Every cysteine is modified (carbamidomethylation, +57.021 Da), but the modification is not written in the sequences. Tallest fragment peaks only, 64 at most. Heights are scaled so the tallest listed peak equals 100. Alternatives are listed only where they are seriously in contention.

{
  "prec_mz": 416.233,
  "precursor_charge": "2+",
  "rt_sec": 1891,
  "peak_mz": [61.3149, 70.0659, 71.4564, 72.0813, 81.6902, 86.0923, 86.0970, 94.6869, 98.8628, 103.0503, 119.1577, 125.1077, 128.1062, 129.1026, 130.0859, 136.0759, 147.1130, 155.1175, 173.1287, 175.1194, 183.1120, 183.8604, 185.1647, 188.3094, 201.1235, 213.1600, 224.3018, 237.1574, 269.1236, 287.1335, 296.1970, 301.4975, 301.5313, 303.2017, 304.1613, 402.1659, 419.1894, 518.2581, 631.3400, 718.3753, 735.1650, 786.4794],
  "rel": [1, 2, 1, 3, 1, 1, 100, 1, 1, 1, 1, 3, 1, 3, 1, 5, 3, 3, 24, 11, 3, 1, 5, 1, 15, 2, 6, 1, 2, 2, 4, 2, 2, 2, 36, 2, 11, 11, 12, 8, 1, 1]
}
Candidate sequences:
* LSLVDER, very high
Monoisotopic mass: 830.4498 Da
Share of listed intensity explained: 83%
Backbone bonds with an ion: 6 of 6
From protein: Mannose-1-phosphate guanyltransferase (OGH68_05600, A0ABY6IHB4)
Location: 363-369
Taxon: Streptomyces peucetius
Observed mass: 830.451 Da
Fragment annotation: imm(V) at 72.0813, imm(L/I) at 86.0970, a2+ at 173.1287, y1+ at 175.1194, b2-H2O+ at 183.1120, LV-CO internal at 185.1647, b2+ at 201.1235, LV internal at 213.1600, y2-NH3+ at 287.1335, b3-H2O+ at 296.1970, y2+ at 304.1613, y3-NH3+ at 402.1659, y3+ at 419.1894, y4+ at 518.2581, y5+ at 631.3400, y6+ at 718.3753

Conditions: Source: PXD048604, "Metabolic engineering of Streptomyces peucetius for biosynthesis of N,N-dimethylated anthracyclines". The sample analysed here came from Streptomyces peucetius subsp. caesius. Proteins were proteolysed with trypsin. The instrument in this experiment was Q Exactive HF; ions were fragmented by HCD.